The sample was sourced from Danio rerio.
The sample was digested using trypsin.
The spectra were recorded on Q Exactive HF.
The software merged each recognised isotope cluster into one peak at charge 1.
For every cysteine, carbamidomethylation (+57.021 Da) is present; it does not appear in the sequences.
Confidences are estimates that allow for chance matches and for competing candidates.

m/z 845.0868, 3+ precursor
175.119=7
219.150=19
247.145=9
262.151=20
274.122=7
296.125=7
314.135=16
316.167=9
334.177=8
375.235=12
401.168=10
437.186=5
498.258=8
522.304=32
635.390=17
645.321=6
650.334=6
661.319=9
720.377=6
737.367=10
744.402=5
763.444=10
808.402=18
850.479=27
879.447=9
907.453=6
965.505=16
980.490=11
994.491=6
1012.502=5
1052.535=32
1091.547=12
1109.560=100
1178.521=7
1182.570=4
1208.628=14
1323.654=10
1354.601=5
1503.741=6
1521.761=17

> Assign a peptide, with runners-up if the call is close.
{"FVSISDLYSPTDVGSDSQIFISR": "99%"}

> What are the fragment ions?
y1 = 175.12; a2 = 219.15; b2 = 247.15; y2 = 262.15; internal PTD-H2O = 296.13; internal PTD = 314.14; b3-H2O = 316.17; b3 = 334.18; y3 = 375.24; internal SPTD = 401.17; y4 = 522.30; y5 = 635.39; y6 = 763.44; y7 = 850.48; b8-H2O = 907.45; y8 = 965.51; b9-H2O = 994.49; b9 = 1012.50; y9 = 1052.54; b10-H2O = 1091.55; b10 = 1109.56; y11 = 1208.63; y12 = 1323.65; y14-H2O = 1503.74; y14 = 1521.76

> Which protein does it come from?
Rab GDP dissociation inhibitor (gdi2, Q7ZVL9), residues 380 to 402.

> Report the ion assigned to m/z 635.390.
Peak at m/z 635.390, assigned y5: the last 5 residues (IFISR), charge 1+.